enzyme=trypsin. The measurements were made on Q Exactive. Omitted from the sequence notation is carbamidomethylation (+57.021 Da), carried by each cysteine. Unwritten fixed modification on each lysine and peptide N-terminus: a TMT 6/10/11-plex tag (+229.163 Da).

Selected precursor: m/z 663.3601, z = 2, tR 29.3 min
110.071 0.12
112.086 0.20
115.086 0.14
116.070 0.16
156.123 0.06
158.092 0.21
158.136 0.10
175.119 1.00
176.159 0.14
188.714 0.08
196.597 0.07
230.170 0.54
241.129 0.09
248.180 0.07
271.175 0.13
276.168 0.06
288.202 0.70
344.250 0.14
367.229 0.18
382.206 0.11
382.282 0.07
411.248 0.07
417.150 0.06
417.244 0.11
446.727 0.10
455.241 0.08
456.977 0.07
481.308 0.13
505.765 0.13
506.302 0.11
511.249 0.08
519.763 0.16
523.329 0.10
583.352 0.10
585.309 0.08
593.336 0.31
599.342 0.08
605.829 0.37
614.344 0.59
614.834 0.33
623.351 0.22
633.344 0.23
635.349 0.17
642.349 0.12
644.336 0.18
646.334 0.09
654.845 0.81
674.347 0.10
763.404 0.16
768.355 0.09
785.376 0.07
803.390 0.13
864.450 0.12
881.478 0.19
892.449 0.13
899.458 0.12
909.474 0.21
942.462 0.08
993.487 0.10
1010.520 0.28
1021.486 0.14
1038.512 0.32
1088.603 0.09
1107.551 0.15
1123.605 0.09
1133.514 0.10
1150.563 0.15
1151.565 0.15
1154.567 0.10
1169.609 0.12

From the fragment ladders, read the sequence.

Precursor (2+) at m/z 663.3601: neutral mass 1324.706 Da.

For the y series, read from the C-terminus and start from water plus a proton (19.018):
y1 175.119: +156.101 = R
y2 288.202: +113.083 = L/I
y3 417.244: +129.042 = E
y5 674.347: +257.103 = a gap, perhaps A + W, or C(+57.02) + P, or E + Q
y6 803.390: +129.043 = E
Interval from the last y ion to the full peptide (MH+): 522.32 = a gap, perhaps H + R, after taking off the terminal +229.16

The b series is read from the N-terminus and starts from a proton (1.007):
b1 367.229: +366.222 = H with the terminal +229.16
b2 523.329: +156.100 = R
b? 909.474: +386.145 = an unread stretch
b? 1038.512: +129.038 = E
Beyond the last b ion, up to the whole peptide (MH+, less water): 269.19 = a gap, perhaps L/I + R

Putting the steps together: HRE(257.103 Da)ELR. This is not a full sequence. Leu and Ile weigh the same, so both are written L.

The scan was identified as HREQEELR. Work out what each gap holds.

QE accounts for the 257.103 gap (calc. 257.101).
Total: 1324.705 Da calculated, 1324.706 Da from the precursor.

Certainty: 99%
Identified fragments: 175.119 -> y1 | 288.202 -> y2 | 417.244 -> y3 | 674.347 -> y5 | 803.390 -> y6 | 367.229 -> b1 | 523.329 -> b2 | 909.474 -> b5 | 455.241 -> b5 2+ | 1038.512 -> b6 | 519.763 -> b6 2+ | 158.092 -> y1-NH3 | 271.175 -> y2-NH3 | 785.376 -> y6-H2O | 942.462 -> y7-NH3 | 506.302 -> b2-NH3 | 635.349 -> b3-NH3 | 763.404 -> b4-NH3 | 382.206 -> b4-NH3 2+ | 892.449 -> b5-NH3 | 446.727 -> b5-NH3 2+ | 1021.486 -> b6-NH3 | 511.249 -> b6-NH3 2+ | 881.478 -> a5 | 1010.520 -> a6 | 654.845 -> p-NH3 2+ | 110.071 -> Imm-H | 112.086 -> Imm-R-NH3 | 230.170 -> intact tag